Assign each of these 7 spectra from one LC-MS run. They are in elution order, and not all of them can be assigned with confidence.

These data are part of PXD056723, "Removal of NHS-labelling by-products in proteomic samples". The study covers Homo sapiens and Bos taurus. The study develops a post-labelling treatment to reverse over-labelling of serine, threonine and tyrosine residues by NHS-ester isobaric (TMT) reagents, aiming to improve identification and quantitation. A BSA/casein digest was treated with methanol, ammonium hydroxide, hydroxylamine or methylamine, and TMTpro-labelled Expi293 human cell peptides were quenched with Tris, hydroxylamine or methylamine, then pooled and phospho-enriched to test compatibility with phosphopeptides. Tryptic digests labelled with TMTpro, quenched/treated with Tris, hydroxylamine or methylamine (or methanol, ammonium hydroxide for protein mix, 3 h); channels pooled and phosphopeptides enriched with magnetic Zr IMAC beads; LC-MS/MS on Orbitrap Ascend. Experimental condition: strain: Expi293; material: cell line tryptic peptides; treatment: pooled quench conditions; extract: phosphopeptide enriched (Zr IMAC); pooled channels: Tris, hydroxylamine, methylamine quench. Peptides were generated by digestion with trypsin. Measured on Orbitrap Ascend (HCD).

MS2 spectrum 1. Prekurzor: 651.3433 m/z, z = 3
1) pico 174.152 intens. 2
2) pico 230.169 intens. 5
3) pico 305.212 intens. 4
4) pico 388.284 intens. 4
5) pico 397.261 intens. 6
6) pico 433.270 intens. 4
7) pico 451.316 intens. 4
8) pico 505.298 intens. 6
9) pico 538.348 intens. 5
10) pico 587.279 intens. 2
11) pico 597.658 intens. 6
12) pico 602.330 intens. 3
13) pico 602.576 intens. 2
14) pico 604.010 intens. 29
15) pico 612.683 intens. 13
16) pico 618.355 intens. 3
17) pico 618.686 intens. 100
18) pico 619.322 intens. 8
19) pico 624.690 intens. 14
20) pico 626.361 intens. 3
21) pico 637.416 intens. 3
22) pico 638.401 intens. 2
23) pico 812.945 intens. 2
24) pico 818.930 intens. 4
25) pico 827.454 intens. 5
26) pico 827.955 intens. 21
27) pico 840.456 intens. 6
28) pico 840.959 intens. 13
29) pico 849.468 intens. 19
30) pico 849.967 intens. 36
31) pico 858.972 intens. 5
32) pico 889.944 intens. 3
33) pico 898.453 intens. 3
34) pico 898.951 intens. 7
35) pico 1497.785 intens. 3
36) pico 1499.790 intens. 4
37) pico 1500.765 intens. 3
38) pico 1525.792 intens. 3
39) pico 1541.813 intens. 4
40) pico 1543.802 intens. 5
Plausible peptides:
* (+304.21)-QTS(+79.97)IETDRVSK(+304.21) [about even, 60%]
* (+304.21)-QT(+79.97)SIETDRVSK(+304.21) [about even, 40%]
The fragments leave the site open.
Measured neutral mass: 1951.008 Da
Ion assignments (best match):
m/z 451.316: y(1)
m/z 538.348: y(2)
m/z 637.416: y(3)
m/z 397.261: y(4)²⁺
m/z 505.298: y(6)²⁺
m/z 626.361: y(8)²⁺
m/z 433.270: b(1)
m/z 618.686: parent-H3PO4³⁺
m/z 305.212: tag ion

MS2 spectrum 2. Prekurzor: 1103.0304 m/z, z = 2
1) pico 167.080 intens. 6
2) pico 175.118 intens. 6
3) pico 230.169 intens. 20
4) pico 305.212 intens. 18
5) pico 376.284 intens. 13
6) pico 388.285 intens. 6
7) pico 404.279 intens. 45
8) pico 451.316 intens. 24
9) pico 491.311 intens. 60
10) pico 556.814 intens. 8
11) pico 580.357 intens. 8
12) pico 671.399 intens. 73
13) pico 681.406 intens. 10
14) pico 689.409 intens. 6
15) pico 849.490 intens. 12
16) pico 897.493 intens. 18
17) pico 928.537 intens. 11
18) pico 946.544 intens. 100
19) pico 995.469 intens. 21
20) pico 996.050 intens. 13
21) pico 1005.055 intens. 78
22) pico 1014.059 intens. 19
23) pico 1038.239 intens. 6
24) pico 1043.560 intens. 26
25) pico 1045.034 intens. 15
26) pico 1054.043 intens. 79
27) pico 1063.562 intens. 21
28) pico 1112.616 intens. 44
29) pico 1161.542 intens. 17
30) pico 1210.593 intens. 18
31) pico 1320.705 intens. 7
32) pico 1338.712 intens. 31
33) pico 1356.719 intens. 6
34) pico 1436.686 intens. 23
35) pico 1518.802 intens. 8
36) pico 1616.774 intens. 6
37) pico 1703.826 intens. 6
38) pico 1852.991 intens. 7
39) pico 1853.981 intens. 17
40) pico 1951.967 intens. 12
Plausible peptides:
* (+304.21)-VSPT(+79.97)PEPS(+79.97)PPATEK(+304.21) [almost certain, 99%]
Modifications: a TMTpro tag on the N-terminus, phosphorylation on T4, phosphorylation on S8 and a TMTpro tag on K14 | Measured neutral mass: 2204.046 Da
Ion assignments:
m/z 451.316: y(1)
m/z 580.357: y(2)
m/z 681.406: y(3)
m/z 849.490: y(5)
m/z 946.544: y(6)
m/z 1210.593: y(8)
m/z 1436.686: y(10)
m/z 404.279: b(1)
m/z 491.311: b(2)
m/z 995.469: b(6)
m/z 928.537: y(6)-H2O
m/z 1112.616: y(8)-H3PO4
m/z 556.814: y(8)-H3PO4²⁺
m/z 1338.712: y(10)-H3PO4
m/z 1616.774: y(12)-H3PO4
m/z 671.399: b(4)-H3PO4
m/z 897.493: b(6)-H3PO4
m/z 1161.542: b(8)-H3PO4
m/z 376.284: a(1)
m/z 1054.043: parent-H3PO4²⁺
m/z 305.212: tag ion

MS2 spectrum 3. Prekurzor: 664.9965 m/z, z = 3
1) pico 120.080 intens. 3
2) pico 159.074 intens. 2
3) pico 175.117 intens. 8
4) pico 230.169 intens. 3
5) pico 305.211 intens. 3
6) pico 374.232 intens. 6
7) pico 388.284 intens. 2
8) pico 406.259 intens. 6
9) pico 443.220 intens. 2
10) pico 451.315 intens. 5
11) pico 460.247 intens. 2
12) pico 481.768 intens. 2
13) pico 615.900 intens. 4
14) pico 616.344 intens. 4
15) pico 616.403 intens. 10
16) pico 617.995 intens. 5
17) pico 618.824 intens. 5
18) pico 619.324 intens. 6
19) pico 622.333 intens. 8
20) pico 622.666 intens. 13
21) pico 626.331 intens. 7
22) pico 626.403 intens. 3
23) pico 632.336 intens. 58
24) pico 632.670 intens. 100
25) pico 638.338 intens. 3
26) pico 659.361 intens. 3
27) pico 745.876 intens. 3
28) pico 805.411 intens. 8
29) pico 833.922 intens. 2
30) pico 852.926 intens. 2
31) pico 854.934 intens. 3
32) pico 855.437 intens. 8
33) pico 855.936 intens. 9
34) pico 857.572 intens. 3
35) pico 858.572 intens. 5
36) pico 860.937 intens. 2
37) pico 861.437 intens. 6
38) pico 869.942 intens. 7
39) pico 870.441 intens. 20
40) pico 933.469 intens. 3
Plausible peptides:
* (+304.21)-TPSS(+79.97)FRQPFTPTSR [about even, 55%]
* (+304.21)-TPS(+79.97)SFRQPFTPTSR [less likely, 30%]
The fragments leave the site open.
Measured neutral mass: 1991.968 Da
Ion assignments (best match):
m/z 175.117: y(1)
m/z 460.247: y(4)
m/z 805.411: y(7)
m/z 933.469: y(8)
m/z 618.824: y(10)²⁺
m/z 406.259: b(1)
m/z 443.220: y(4)-NH3
m/z 659.361: b(4)-H3PO4
m/z 481.768: b(6)-H3PO4²⁺
m/z 860.937: b(13)-H3PO4²⁺
m/z 632.336: parent-H3PO4³⁺
m/z 120.080: immonium F
m/z 305.211: tag ion
m/z 619.324: y(10)²⁺ M+1
m/z 632.670: parent-H3PO4³⁺ M+1

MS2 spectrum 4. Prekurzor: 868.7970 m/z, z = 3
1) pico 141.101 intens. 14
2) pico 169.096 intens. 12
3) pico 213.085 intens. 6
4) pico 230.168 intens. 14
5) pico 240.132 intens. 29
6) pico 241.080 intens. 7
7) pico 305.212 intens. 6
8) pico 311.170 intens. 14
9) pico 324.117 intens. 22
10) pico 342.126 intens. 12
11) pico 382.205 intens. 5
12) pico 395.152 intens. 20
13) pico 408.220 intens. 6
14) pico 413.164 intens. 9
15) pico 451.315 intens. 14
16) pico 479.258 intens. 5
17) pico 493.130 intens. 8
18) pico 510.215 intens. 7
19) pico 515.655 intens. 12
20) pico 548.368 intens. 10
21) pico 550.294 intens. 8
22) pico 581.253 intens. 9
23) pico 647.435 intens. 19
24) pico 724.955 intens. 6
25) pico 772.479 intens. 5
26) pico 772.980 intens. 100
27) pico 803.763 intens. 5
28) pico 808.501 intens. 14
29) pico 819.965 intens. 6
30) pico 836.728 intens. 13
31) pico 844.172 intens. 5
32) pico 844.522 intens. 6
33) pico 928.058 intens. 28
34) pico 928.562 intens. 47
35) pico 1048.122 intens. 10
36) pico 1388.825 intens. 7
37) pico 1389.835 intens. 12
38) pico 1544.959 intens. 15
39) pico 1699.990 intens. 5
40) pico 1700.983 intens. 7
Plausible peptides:
* (+42.01)-S(+79.97)ETAPAAPAAAPPAEK(+304.21)APVK(+304.21) [highly likely, 85%]
* (+42.01)-SET(+79.97)APAAPAAAPPAEK(+304.21)APVK(+304.21) [less likely, 15%]
The fragments leave the site open.
Modifications: acetylation on the N-terminus, phosphorylation on S1, a TMTpro tag on K16 and a TMTpro tag on K20 | Measured neutral mass: 2603.369 Da
Ion assignments (best match):
m/z 451.315: y(1)
m/z 647.435: y(3)
m/z 1544.959: y(9)
m/z 772.980: y(9)²⁺
m/z 808.501: y(10)²⁺
m/z 928.058: y(13)²⁺
m/z 241.080: b(2)-H3PO4
m/z 342.126: b(3)-H3PO4
m/z 413.164: b(4)-H3PO4
m/z 493.130: b(4)-H2O
m/z 510.215: b(5)-H3PO4
m/z 581.253: b(6)-H3PO4
m/z 141.101: AP-CO internal
m/z 169.096: AP internal
m/z 240.132: APA internal
m/z 311.170: APAA internal
m/z 408.220: PAAPA internal
m/z 479.258: PAAPAA internal
m/z 305.212: tag ion
m/z 928.562: y(13)²⁺ M+1

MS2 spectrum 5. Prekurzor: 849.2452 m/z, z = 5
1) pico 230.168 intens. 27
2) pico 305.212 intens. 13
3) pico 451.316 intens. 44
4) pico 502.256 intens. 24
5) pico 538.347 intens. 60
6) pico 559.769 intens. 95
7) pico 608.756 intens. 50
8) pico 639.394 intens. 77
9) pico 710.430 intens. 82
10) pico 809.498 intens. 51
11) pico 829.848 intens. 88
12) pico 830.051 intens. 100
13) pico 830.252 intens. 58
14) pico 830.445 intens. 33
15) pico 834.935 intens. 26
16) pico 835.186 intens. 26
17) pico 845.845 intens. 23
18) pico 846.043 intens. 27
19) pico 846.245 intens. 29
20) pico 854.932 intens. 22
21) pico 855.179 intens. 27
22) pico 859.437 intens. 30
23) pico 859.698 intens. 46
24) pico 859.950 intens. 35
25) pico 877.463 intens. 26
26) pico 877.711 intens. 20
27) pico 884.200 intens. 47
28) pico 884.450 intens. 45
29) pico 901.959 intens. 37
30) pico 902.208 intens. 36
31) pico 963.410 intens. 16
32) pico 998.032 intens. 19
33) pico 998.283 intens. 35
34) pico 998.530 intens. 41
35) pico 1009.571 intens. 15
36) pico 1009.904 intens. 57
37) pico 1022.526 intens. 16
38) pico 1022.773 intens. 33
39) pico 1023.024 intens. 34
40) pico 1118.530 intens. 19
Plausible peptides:
* (+304.21)-ES(+79.97)RQESDPEDDDVK(+304.21)K(+304.21)PALQSSVVATSK(+304.21) [about even, 45%]
* (+304.21)-ESRQES(+79.97)DPEDDDVK(+304.21)K(+304.21)PALQSSVVATSK(+304.21) [about even, 45%]
The fragments leave the site open.
Measured neutral mass: 4241.190 Da
Ion assignments (best match):
m/z 451.316: y(1)
m/z 538.347: y(2)
m/z 639.394: y(3)
m/z 710.430: y(4)
m/z 809.498: y(5)
m/z 1009.571: y(20)³⁺
m/z 608.756: b(7)²⁺
m/z 502.256: b(6)-H3PO4²⁺
m/z 1118.530: b(7)-H3PO4
m/z 559.769: b(7)-H3PO4²⁺
m/z 845.845: parent-NH3⁵⁺
m/z 305.212: tag ion
m/z 846.043: parent-NH3⁵⁺ M+1
m/z 846.245: parent-NH3⁵⁺ M+2

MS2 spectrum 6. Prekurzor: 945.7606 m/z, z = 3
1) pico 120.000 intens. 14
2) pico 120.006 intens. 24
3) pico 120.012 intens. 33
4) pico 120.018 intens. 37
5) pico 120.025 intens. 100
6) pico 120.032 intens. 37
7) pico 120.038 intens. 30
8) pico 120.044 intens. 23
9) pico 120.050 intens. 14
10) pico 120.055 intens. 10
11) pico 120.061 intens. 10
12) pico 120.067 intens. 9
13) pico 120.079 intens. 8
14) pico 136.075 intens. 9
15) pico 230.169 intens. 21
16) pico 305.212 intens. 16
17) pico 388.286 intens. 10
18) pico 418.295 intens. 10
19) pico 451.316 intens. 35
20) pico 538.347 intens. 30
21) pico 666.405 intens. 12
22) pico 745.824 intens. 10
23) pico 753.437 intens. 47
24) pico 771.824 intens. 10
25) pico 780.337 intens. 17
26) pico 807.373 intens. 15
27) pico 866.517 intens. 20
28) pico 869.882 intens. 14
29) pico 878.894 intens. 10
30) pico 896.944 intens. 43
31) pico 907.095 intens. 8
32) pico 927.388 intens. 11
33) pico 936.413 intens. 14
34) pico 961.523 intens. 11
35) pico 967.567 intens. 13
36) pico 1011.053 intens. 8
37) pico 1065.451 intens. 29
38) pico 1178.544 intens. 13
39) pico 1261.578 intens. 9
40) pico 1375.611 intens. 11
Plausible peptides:
* (+304.21)-NSADDEELT(+79.97)NDS(+79.97)LTLSQSK(+304.21) [almost certain, 98%]
Modifications: a TMTpro tag on the N-terminus, phosphorylation on T9, phosphorylation on S12 and a TMTpro tag on K19 | Measured neutral mass: 2834.260 Da
Ion assignments:
m/z 451.316: y(1)
m/z 538.347: y(2)
m/z 666.405: y(3)
m/z 753.437: y(4)
m/z 866.517: y(5)
m/z 967.567: y(6)
m/z 807.373: b(5)
m/z 936.413: b(6)
m/z 1065.451: b(7)
m/z 1178.544: b(8)
m/z 1261.578: b(9)-H3PO4
m/z 1375.611: b(10)-H3PO4
m/z 305.212: tag ion

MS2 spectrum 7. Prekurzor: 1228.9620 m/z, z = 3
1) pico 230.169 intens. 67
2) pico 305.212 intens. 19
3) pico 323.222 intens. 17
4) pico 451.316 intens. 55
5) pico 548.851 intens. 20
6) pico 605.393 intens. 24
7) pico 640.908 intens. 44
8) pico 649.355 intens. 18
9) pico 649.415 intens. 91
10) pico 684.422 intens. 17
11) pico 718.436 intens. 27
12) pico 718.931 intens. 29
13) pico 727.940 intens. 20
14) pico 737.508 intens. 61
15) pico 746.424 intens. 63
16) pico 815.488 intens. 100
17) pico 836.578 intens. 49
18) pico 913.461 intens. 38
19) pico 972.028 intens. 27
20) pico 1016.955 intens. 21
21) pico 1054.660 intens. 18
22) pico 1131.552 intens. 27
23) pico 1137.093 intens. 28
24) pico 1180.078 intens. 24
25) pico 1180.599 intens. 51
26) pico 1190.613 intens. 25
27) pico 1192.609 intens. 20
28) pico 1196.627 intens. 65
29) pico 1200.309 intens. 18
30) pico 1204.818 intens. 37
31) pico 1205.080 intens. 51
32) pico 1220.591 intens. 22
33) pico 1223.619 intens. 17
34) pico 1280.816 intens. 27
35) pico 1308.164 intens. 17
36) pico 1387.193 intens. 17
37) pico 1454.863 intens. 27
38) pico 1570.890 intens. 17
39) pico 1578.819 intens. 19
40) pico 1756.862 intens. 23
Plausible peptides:
* (+304.21)-K(+304.21)VPYLASSPSTSDGGTDSPGTASPS(+79.97)PTK(+304.21) [highly likely, 90%]
Modifications: a TMTpro tag on the N-terminus, a TMTpro tag on K1, phosphorylation on S25 and a TMTpro tag on K28 | Measured neutral mass: 3683.864 Da
Ion assignments:
m/z 451.316: y(1)
m/z 649.415: y(3)
m/z 913.461: y(5)
m/z 737.508: b(1)
m/z 836.578: b(2)
m/z 548.851: b(4)²⁺
m/z 605.393: b(5)²⁺
m/z 1280.816: b(6)
m/z 640.908: b(6)²⁺
m/z 684.422: b(7)²⁺
m/z 1454.863: b(8)
m/z 727.940: b(8)²⁺
m/z 718.436: y(4)-H3PO4
m/z 815.488: y(5)-H3PO4
m/z 718.931: b(8)-H2O²⁺
m/z 305.212: tag ion